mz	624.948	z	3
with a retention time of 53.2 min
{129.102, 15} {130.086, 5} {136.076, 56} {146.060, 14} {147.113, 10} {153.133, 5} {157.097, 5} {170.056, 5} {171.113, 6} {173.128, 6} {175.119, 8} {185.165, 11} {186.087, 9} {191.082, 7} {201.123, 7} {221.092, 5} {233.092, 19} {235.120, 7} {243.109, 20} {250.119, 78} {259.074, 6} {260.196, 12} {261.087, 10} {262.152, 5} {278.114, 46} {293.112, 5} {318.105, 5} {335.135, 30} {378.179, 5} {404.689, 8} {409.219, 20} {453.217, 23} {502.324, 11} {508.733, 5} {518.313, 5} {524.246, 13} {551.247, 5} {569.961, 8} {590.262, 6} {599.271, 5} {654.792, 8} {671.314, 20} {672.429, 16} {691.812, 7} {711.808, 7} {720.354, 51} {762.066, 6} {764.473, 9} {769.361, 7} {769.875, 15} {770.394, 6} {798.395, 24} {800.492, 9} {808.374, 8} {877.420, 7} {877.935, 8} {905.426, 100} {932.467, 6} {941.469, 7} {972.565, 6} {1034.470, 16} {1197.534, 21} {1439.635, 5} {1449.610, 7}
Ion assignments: {"y_1 +R": 175.119, "y_2 +S": 262.152, "y_3 +F": 409.219, "y_4 +D": 524.246, "y_5 +F": 671.314, "y_6 +H": 808.374, "y_6(2+)": 404.689, "y_7 +P": 905.426, "y_7(2+)": 453.217, "y_8 +E": 1034.470, "y_9 +Y": 1197.534, "y_9(2+)": 599.271, "y_11(2+) +GQ": 691.812, "y_12 +G": 1439.635, "b_2 +NY": 278.114, "b_3 +G": 335.135, "y_8-H2O(2+)": 508.733, "y_9-H2O(2+)": 590.262, "y_10-NH3(2+)": 654.792, "y_12-NH3(2+)": 711.808, "b_2-NH3": 261.087, "b_3-NH3": 318.105, "a_2": 250.119, "internal GV-CO": 129.102, "internal GV": 157.097, "internal GQ": 186.087, "internal YG": 221.092, "internal PH": 235.120, "internal GGQ": 243.109, "internal YE": 293.112, "imm(Y)": 136.076}
Sequence: NYGVGGQYEPHFDFSR
Conf.: secure
PTMs: none
Calculated monoisotopic mass: 1871.8227 Da
Bond coverage: 13 of 15
Neutral mass: 1871.822 Da

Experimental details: organism=Homo sapiens. Experimental condition: run type: fraction series; material: primary fibroblasts, quiescent; genotype: mixed 1:1: Atg5 knockout and wild type with vector; method: SILAC 13C6 Arg/Lys heavy (wild type) vs light (Atg5-/-), high-pH fractionation, Q Exactive; silac mix: heavy wild type plus vector, light Atg5-/-; fraction: fraction 4. The spectra were recorded with HCD fragmentation.